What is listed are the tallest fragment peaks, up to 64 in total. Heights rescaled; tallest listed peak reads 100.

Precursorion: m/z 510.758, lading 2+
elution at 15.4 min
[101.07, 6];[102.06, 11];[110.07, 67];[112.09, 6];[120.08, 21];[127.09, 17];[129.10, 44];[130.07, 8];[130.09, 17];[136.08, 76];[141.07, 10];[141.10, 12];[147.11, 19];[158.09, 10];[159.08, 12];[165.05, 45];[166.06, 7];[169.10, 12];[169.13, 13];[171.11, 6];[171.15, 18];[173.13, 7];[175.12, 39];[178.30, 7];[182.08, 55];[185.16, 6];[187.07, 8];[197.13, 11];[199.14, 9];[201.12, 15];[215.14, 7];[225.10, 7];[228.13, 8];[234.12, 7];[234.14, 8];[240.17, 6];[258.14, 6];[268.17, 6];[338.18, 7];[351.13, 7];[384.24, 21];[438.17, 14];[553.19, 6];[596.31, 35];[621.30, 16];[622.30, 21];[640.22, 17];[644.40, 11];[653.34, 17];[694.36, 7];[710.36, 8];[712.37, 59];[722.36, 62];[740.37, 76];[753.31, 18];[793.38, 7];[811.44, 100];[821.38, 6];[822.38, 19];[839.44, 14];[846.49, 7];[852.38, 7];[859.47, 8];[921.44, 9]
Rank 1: VQRPDGSVY [99%]
Mods: none
Calculated mass: 1019.5036 Da
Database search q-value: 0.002
Source protein: Calponin-homology (CH) domain-containing protein (O3P69_019218, A0AAW0SWZ8)
Location: 866-874
Precursor neutral mass: 1019.501 Da
Cleavage: one end was not made by the enzyme
Explained peaks: 182.08 [y1], 793.38 [y7], 921.44 [y8], 228.13 [b2], 384.24 [b3], 596.31 [b5], 653.34 [b6], 740.37 [b7], 839.44 [b8], 722.36 [b7-H2O], 712.37 [a7], 811.44 [a8], 101.07 [immonium Q], 112.09 [immonium R-NH3], 136.08 [immonium Y]

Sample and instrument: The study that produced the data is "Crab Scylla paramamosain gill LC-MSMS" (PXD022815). Species of origin: Scylla paramamosain. The peptides come from proteins digested with trypsin. Instrument: Orbitrap Fusion Lumos; fragmentation: HCD.